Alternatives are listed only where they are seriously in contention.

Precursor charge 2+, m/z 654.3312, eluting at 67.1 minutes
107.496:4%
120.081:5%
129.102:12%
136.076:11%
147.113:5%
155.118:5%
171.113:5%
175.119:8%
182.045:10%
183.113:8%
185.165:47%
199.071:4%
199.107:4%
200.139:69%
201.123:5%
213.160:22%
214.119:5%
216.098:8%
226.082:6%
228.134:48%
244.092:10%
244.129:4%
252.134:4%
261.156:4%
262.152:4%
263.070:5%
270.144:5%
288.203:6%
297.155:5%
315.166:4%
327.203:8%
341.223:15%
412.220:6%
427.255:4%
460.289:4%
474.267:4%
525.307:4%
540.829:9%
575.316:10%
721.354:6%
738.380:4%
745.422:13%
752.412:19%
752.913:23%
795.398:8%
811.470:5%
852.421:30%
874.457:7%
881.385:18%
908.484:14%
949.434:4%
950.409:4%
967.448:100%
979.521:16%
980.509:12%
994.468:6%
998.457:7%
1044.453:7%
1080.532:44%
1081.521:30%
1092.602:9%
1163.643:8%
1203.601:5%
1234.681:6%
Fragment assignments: y1+ (175.12), y2+ (288.20), y4+ (474.27), y5+ (575.32), y6+ (738.38), y7+ (795.40), y8+ (852.42), y9+ (967.45), y10+ (1080.53), b2+ (228.13), b3+ (341.22), y6-NH3+ (721.35), y9-H2O+ (949.43), a2+ (200.14), immonium Y (136.08)
Potential peptides:
1. NLIN[+0.9840]GGYTGELR (confidence 99%)
Monoisotopic mass: 1306.6517 Da
Precursor error: -3.0 ppm

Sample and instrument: Proteins were proteolysed with trypsin. The instrument in this experiment was Orbitrap Exploris 480; ions were fragmented by HCD.